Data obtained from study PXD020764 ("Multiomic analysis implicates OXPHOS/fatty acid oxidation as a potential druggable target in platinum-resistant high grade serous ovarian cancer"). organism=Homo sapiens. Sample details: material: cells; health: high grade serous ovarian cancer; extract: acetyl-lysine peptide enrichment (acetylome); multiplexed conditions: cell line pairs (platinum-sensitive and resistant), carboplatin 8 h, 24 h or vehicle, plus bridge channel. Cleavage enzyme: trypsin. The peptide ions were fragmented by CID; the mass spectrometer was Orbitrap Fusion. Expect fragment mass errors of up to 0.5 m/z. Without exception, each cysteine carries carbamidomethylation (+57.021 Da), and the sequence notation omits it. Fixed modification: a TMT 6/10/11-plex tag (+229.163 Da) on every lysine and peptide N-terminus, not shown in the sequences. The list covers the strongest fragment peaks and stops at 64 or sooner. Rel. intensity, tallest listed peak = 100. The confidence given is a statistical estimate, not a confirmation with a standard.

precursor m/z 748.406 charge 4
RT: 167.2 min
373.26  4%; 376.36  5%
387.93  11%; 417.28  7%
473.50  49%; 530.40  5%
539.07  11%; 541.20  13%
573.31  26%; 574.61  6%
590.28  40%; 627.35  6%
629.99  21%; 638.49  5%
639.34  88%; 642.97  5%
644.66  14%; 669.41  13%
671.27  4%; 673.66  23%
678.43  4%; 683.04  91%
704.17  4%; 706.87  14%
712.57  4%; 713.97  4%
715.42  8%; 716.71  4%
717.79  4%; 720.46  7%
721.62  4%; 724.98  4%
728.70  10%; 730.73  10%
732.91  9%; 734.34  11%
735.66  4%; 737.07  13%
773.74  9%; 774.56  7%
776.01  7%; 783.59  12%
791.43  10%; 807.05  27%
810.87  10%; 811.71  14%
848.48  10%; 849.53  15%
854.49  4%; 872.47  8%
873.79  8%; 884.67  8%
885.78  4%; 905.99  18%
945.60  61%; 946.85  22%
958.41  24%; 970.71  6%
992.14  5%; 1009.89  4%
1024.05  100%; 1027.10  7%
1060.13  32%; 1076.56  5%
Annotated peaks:
mz,ion
1024.05,b15 2+
683.04,b15 3+
639.34,b14 3+
945.60,y9
473.50,y9 2+
590.28,b13 3+
807.05,b19 3+
573.31,y5
958.41,b14 2+
644.66,y6
706.87,y18 3+
541.20,y14 3+ or b12 3+
539.07,y10 2+
810.87,y14 2+ or b12 2+
848.48,y8
791.43,y7
884.67,b13 2+
970.71,b7
1076.56,y10
Sequence: LAVNM[+15.9949]VPFPRLHFFMPGFAPLTSR (confidence 99%)
Mods: oxidation on M5
Molecular formula: C139[13C]4H217N34[15N]O31S2
Calculated mass: 2989.6026 Da
Explained intensity: 60%
Bonds covered: 9 of 23
Residues whose order the peaks leave open: L1-V6, F8-F13, P20-R24